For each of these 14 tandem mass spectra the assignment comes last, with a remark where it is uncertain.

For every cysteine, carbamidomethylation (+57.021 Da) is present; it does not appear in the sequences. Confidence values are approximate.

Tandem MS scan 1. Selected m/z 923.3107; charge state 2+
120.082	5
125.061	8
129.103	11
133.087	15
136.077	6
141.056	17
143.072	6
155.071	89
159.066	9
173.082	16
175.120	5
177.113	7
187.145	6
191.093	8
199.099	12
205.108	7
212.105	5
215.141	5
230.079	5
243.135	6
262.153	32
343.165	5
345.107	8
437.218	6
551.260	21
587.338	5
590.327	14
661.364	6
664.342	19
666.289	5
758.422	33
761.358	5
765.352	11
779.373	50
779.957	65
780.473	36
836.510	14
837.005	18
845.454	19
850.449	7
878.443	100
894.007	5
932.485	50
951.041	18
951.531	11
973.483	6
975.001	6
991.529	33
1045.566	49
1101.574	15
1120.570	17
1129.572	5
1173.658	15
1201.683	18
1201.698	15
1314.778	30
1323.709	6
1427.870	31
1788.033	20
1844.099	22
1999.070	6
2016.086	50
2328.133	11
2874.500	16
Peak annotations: 551.26 is y5 | 129.10 is y1-H2O
Shortlist:
#1 ENSDNDDDDDCSTSEK - weak

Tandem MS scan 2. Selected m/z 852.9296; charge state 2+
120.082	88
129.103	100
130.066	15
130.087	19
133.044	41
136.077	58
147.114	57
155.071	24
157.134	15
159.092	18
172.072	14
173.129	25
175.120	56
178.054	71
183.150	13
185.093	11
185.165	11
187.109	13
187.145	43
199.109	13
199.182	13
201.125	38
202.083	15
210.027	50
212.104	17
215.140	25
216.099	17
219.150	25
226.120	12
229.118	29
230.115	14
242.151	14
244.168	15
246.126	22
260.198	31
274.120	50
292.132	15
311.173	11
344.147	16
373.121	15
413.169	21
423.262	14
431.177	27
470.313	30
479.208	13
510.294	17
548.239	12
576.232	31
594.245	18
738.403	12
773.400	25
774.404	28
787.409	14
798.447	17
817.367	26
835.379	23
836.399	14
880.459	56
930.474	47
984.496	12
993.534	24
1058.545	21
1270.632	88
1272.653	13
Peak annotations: none
Shortlist: not identified

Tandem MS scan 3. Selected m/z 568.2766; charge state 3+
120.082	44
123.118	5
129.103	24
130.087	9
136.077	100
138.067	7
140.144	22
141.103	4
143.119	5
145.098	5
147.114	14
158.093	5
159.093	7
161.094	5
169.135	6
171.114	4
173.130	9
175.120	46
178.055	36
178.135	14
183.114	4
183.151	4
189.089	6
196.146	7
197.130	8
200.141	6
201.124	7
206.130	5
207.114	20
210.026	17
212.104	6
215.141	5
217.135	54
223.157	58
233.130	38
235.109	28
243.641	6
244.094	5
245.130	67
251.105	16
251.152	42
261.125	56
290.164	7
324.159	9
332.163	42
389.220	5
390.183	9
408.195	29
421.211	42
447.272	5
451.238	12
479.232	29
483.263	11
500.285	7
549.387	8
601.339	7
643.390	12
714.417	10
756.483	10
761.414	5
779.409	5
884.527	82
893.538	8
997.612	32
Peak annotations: none
Shortlist: no peptide assigned

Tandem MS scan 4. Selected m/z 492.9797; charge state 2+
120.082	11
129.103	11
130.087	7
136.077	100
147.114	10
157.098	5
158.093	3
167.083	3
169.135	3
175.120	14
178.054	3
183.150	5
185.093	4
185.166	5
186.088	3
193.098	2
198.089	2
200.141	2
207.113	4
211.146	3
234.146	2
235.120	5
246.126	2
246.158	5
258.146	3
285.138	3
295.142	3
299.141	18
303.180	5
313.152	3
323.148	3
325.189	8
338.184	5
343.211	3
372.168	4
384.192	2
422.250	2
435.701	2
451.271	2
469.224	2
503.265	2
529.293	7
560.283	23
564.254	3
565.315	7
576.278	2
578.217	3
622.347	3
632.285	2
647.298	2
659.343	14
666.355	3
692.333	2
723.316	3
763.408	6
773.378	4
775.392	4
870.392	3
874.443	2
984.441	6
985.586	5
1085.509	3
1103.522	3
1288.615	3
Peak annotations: none
Shortlist: no confident match

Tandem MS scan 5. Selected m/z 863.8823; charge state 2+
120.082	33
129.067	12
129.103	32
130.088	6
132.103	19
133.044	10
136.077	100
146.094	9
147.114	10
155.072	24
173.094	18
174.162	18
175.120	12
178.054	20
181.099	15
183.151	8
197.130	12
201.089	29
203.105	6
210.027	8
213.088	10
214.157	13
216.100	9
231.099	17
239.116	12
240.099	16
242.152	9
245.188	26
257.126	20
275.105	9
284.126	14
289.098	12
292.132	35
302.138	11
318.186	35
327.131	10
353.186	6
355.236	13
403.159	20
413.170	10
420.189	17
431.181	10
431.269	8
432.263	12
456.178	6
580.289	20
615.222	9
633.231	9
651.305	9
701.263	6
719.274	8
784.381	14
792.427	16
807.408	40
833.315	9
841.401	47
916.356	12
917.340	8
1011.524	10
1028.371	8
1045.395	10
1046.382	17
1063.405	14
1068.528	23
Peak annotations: none
Shortlist: no confident match

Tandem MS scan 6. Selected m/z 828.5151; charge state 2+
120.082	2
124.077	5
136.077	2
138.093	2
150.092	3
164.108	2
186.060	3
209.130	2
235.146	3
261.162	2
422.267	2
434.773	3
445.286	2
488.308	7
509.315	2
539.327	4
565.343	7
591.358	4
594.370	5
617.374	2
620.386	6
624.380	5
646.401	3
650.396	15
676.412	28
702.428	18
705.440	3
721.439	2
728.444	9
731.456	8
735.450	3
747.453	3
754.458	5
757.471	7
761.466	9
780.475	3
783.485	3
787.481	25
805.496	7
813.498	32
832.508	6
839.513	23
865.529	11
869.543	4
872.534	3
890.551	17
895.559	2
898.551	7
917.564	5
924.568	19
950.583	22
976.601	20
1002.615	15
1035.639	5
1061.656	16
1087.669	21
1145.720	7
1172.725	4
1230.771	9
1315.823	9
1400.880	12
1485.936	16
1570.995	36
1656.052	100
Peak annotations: none
Shortlist: unknown

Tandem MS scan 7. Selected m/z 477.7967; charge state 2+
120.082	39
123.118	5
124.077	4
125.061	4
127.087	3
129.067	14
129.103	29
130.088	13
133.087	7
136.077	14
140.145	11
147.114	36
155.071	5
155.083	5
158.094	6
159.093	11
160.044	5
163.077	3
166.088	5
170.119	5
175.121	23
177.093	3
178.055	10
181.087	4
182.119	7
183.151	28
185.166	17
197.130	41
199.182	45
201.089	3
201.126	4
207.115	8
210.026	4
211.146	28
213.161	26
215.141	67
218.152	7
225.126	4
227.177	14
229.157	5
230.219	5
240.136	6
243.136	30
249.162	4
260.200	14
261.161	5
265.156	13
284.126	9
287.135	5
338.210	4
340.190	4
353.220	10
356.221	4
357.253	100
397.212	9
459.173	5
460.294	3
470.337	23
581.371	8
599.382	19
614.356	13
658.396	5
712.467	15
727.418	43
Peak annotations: 147.11 is y1 +K | 260.20 is y2 +L | 357.25 is y3 +P | 470.34 is y4 +L | 599.38 is y5 +E | 712.47 is y6 +I | 243.14 is b2 +EI | 356.22 is b3 +I | 129.10 is y1-H2O | 130.09 is y1-NH3 | 581.37 is y5-H2O | 225.13 is b2-H2O | 338.21 is b3-H2O | 215.14 is a2 | 340.19 is internal-ELP
Shortlist:
#1 EIIELPLK - strong
Theoretical neutral mass: 953.5797 Da
Precursor mass error: -0.9 ppm
Cleavages seen: 6 of 7
Order not fixed by the main ion series: E1-I2

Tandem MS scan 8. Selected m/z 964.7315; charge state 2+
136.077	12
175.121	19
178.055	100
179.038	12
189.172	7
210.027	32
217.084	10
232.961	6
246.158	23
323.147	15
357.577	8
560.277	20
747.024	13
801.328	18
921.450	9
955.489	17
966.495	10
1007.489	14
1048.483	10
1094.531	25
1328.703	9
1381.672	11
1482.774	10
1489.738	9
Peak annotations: none
Shortlist: no confident match

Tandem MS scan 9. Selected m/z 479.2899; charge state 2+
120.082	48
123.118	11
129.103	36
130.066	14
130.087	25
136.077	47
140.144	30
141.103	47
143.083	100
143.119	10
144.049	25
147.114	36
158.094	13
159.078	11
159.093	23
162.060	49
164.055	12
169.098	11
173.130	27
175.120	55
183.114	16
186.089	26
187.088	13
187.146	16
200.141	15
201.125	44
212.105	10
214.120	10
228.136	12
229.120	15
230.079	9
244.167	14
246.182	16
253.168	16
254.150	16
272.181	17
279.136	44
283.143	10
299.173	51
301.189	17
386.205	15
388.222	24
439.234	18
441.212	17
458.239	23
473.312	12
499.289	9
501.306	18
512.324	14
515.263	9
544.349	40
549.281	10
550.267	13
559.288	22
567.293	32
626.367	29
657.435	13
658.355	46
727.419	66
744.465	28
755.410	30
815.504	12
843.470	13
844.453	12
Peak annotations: none
Shortlist: no reliable match

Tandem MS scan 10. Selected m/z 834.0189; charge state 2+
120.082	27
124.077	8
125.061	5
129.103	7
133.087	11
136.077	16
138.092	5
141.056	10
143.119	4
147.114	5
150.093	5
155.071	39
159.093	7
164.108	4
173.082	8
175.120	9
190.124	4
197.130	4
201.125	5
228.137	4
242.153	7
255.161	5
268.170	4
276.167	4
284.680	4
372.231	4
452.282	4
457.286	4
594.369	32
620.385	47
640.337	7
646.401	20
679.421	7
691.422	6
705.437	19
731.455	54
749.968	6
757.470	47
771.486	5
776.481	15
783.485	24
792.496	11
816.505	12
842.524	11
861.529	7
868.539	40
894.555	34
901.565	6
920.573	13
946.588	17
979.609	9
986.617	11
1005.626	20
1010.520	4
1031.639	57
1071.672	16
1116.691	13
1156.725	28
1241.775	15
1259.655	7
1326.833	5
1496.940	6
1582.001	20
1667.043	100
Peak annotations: none
Shortlist: unknown

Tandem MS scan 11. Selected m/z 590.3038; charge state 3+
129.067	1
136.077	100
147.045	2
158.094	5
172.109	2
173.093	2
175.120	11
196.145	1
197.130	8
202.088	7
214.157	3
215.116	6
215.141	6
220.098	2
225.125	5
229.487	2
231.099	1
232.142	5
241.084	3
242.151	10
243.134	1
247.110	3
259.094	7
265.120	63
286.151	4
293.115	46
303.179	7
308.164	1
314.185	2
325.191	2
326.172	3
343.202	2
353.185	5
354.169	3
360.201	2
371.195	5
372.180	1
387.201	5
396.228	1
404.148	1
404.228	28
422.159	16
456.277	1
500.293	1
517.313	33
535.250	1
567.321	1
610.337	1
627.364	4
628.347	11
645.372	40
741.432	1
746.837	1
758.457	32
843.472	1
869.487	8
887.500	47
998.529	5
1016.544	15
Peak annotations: none
Shortlist: none found

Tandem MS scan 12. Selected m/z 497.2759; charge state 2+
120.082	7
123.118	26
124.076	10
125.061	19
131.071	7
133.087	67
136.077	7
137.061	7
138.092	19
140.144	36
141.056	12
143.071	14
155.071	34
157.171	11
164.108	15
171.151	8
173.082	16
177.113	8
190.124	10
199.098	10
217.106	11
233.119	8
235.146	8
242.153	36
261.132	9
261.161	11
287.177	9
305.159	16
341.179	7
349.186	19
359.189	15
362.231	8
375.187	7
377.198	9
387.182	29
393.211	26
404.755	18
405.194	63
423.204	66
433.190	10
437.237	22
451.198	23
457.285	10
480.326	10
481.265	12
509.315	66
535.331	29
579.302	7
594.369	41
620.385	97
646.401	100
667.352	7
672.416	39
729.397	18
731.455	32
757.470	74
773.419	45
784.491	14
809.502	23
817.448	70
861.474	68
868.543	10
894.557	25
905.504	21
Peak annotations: none
Shortlist: no confident match

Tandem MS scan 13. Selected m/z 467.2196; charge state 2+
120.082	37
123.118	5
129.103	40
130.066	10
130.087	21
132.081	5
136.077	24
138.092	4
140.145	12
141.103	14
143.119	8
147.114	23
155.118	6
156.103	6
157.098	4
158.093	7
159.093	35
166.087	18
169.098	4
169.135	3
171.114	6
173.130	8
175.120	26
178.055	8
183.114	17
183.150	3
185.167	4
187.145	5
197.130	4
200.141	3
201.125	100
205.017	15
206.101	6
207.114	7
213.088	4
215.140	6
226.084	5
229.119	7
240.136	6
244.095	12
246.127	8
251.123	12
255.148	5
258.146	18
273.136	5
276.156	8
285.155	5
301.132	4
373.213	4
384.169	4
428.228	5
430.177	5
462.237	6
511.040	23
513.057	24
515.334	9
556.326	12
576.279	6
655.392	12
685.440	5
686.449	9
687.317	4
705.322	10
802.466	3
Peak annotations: 147.11 is y1 +K | 276.16 is y2 +E | 462.24 is y3 +W | 576.28 is y4 +N | 705.32 is y5 +E | 229.12 is b2 +DL | 129.10 is y1-H2O | 130.09 is y1-NH3 | 258.15 is y2-H2O | 687.32 is y5-H2O | 201.13 is a2 | 430.18 is internal-ENW | 159.09 is imm(W)
Shortlist:
#1 DLENWEK - strong
Theoretical neutral mass: 932.4240 Da
Precursor mass error: +0.7 ppm
Cleavages seen: 5 of 6
Order not fixed by the main ion series: D1-L2

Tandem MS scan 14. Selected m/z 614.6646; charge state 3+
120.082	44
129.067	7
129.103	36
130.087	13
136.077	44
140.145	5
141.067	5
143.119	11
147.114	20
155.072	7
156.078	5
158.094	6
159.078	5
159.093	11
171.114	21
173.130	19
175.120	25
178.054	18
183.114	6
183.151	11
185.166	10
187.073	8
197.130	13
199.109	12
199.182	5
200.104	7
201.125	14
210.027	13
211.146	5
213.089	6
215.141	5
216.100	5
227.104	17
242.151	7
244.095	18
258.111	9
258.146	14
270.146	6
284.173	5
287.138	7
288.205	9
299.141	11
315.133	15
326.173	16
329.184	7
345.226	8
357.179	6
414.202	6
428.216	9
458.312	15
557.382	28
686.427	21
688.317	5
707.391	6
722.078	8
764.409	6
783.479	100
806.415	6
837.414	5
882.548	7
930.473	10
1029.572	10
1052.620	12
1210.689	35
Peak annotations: none
Shortlist: no confident match

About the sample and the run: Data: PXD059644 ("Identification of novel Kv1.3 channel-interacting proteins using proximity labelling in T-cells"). The biological source of the sample is Homo sapiens. Proximity-labelling proteomics to find proteins interacting with the Kv1.3 potassium channel in Jurkat T cells. TurboID was fused to the N or C terminus of Kv1.3, or to a C-terminal fusion lacking the PDZ-binding motif, and stably expressed. Biotinylated proteins (streptavidin pull-down) and whole-cell proteomes were compared with untransduced control cells (n=3 per group). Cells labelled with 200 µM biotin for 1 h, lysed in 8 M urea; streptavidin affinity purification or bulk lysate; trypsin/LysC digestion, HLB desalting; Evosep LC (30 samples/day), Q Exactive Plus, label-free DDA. Protein cleavage by trypsin. Note that fragments of known charge are reported as if singly charged.